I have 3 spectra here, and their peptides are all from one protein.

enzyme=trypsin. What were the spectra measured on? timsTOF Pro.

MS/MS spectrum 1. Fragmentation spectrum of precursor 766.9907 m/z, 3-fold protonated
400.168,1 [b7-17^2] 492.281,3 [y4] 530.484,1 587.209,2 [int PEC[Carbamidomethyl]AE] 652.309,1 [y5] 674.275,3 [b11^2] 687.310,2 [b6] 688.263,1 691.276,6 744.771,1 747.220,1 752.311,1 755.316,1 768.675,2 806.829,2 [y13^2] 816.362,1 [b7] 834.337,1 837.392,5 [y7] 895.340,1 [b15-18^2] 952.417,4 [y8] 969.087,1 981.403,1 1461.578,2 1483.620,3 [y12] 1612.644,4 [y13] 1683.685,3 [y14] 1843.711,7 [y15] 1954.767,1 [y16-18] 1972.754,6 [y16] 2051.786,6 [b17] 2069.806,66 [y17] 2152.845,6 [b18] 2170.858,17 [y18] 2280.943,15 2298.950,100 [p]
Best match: KTPEC[Carbamidomethyl]AESC[Carbamidomethyl]FHDGQC[Carbamidomethyl]PFTK
Probability: 0.99

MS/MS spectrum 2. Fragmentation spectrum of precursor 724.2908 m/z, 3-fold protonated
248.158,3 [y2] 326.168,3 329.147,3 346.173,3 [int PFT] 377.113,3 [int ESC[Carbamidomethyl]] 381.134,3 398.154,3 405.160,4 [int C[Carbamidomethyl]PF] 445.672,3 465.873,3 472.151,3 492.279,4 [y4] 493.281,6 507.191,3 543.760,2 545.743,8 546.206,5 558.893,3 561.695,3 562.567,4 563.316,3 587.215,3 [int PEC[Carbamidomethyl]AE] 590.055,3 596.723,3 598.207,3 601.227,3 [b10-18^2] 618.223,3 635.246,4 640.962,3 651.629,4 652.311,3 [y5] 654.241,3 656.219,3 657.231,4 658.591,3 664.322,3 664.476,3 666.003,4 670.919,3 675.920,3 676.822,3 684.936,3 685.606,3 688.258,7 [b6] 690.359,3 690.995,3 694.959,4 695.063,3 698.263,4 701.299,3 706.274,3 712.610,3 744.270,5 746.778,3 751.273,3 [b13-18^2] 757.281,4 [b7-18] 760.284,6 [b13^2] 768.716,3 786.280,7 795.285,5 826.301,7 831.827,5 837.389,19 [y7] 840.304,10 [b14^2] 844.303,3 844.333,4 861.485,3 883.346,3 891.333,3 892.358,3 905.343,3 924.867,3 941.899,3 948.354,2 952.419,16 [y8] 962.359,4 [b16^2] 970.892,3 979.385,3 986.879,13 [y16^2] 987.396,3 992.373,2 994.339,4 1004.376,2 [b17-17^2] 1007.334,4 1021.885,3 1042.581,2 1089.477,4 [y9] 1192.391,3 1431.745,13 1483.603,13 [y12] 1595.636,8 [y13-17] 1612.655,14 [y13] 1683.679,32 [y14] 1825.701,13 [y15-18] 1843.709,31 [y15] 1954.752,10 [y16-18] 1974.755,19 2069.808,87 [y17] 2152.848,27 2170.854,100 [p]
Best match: TPEC[Carbamidomethyl]AESC[Carbamidomethyl]FHDGQC[Carbamidomethyl]PFTK
Probability: 0.99

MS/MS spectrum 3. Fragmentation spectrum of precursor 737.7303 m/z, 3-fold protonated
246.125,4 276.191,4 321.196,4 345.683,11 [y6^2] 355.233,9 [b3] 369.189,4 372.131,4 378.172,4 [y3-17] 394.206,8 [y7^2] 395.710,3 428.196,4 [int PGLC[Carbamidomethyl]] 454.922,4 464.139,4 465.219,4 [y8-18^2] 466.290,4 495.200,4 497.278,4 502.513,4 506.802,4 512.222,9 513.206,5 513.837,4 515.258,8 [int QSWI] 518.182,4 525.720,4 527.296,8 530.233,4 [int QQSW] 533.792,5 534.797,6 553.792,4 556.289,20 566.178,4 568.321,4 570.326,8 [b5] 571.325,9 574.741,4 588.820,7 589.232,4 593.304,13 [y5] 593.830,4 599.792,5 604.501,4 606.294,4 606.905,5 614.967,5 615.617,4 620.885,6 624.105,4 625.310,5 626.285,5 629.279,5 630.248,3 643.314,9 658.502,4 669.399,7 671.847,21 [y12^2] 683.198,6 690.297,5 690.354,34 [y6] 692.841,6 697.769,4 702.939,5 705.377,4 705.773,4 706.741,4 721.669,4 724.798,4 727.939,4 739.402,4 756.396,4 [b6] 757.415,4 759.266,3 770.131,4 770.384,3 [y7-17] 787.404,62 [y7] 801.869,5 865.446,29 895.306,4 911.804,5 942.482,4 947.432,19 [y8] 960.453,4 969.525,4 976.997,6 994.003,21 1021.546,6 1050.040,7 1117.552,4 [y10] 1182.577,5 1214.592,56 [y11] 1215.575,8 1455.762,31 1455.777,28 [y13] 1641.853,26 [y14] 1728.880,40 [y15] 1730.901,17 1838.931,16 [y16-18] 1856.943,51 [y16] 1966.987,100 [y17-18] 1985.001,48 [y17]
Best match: IIQQSWIKPGLC[Carbamidomethyl]PPPTYGR
Probability: 0.99

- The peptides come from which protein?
  GPI-anchored CFEM domain protein A-like isoform X1 (LOC113065091, A0A6P6M5P6, Carassius auratus).

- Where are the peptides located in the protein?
  IIQQSWIKPGLCPPPTYGR (80-98), KTPECAESCFHDGQCPFTK (142-160), TPECAESCFHDGQCPFTK (143-160).

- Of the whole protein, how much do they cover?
  38 of 464 residues (8%).